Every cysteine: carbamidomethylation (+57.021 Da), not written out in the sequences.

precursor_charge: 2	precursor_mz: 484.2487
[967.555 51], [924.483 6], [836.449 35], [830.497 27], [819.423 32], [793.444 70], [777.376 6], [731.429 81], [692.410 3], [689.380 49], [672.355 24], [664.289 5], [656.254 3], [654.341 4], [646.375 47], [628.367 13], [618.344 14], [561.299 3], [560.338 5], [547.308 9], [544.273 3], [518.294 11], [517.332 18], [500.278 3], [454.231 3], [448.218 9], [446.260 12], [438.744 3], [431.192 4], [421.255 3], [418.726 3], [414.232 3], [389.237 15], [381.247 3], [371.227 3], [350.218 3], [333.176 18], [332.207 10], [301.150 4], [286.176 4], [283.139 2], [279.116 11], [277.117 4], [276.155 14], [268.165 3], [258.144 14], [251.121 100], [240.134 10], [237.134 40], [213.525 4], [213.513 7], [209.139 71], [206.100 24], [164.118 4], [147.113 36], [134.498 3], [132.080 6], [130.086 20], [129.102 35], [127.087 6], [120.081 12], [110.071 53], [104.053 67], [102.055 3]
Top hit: MFEK[Carbamyl]LEK - 0.90
Modifications: carbamylation on K4 | Precursor error: -1.7 ppm | Explained intensity: 42% | Cleavages seen: 6 of 6 | Organism: Mus musculus | Neutral mass: 966.483 Da | Residues whose order the peaks leave open: none
Peak labels: 102.055 imm. E, 104.053 imm. M, 120.081 imm. F, 129.102 y_1-H2O, 130.086 y_1-NH3, 147.113 y_1, 251.121 a_2, 258.144 y_2-H2O, 276.155 y_2, 279.116 b_2, 371.227 y_3-H2O, 389.237 y_3, 414.232 internal EK[Carbamyl]L, 418.726 y_6^2, 448.218 internal FEK[Carbamyl], 560.338 y_4, 561.299 internal FEK[Carbamyl]L, 672.355 y_5-NH3, 689.380 y_5, 819.423 y_6-NH3, 836.449 y_6

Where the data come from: Taxonomy: Mus musculus. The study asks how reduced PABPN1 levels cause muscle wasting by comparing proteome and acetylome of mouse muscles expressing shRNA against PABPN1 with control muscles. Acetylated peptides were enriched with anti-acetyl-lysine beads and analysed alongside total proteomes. Recorded for this sample: genotype: PABPN1 knockdown (shRNA); extract: acetyl-lysine peptide enrichment. Digestion was done with trypsin. The experiment used Q Exactive as its mass spectrometer.